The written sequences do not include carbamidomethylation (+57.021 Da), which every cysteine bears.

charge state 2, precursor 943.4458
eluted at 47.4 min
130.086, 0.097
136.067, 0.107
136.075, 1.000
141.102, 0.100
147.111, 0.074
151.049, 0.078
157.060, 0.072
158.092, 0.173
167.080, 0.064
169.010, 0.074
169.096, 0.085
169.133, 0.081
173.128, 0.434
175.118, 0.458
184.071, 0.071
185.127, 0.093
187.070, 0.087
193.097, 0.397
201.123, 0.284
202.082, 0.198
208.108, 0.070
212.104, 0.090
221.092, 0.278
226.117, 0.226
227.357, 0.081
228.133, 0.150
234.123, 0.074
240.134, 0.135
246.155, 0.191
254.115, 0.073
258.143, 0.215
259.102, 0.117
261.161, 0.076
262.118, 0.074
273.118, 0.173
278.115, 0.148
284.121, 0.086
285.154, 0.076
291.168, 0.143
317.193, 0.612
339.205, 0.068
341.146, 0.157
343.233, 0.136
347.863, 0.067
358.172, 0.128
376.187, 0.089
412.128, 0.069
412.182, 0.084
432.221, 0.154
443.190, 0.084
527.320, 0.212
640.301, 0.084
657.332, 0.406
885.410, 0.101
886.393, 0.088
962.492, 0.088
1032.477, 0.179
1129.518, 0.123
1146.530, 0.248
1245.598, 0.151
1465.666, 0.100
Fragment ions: y1 (175.12) | y2 (246.16) | y3 (317.19) | y4 (432.22) | y6 (657.33) | y8 (885.41) | y9 (1032.48) | y10 (1146.53) | y11 (1245.60) | y13 (1465.67) | b2 (201.12) | b3 (258.14) | y1-NH3 (158.09) | y6-NH3 (640.30) | y10-NH3 (1129.52) | b3-H2O (240.13) | a2 (173.13) | DA internal (187.07) | GY-CO internal (193.10) | NP internal (212.10) | GY internal (221.09) | PQ internal (226.12) | NF-CO internal (234.12) | NF internal (262.12) | GYG internal (278.12) | PQD internal (341.15) | PQDA internal (412.18) | immonium Y (136.08)
Best hit: SLGYGYVNFNNPQDAAR (high, 99%)
Modifications: none | Calculated mass: 1884.8755 Da | Explained intensity: 67% | Bonds covered: 12 of 16 | Measured neutral mass: 1884.877 Da

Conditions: Peptides were produced with trypsin as the protease. Spectra were acquired by HCD fragmentation.